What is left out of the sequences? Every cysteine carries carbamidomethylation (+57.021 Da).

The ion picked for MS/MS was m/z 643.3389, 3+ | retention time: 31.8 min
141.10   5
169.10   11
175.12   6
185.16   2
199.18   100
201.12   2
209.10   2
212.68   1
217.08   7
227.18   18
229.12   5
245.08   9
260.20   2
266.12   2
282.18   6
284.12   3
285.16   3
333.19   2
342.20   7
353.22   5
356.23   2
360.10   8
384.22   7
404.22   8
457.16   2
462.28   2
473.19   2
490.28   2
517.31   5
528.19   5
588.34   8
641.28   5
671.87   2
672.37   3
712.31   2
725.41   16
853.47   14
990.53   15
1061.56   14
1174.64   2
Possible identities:
1) LIDEDPALAHQHALAASR [confident]
PTMs: none
Molecular formula: C83H134N26O27
Calculated mass: 1926.9912 Da
Intensity explained: 91%
Neutral mass: 1926.995 Da
Order not shown by the fragments: E4-D5, P6-A7, A16-S17
Identified fragments:
141.10   5 <internal PA-CO>
169.10   11 <internal PA>
175.12   6 <y1>
185.16   2 <unassigned>
199.18   100 <a2>
201.12   2 <internal ID-CO>
209.10   2 <internal AH>
212.68   1 <unassigned>
217.08   7 <internal DE-CO>
227.18   18 <b2>
229.12   5 <internal ID>
245.08   9 <internal DE>
260.20   2 <unassigned>
266.12   2 <internal HQ>
282.18   6 <internal PAL>
284.12   3 <internal DPA>
285.16   3 <unassigned>
333.19   2 <y3>
342.20   7 <b3>
353.22   5 <internal PALA>
356.23   2 <unassigned>
360.10   8 <internal DED>
384.22   7 <unassigned>
404.22   8 <y4>
457.16   2 <internal DEDP>
462.28   2 <unassigned>
473.19   2 <internal IDED>
490.28   2 <internal PALAH>
517.31   5 <y5>
528.19   5 <unassigned>
588.34   8 <y6>
641.28   5 <unassigned>
671.87   2 <y13²⁺>
672.37   3 <y13²⁺ isotope>
712.31   2 <unassigned>
725.41   16 <y7>
853.47   14 <y8>
990.53   15 <y9>
1061.56   14 <y10>
1174.64   2 <y11>

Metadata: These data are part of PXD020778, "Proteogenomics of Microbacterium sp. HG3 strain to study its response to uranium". The sample is from Microbacterium sp. Proteolysis was carried out with trypsin. Instrument = Q Exactive HF.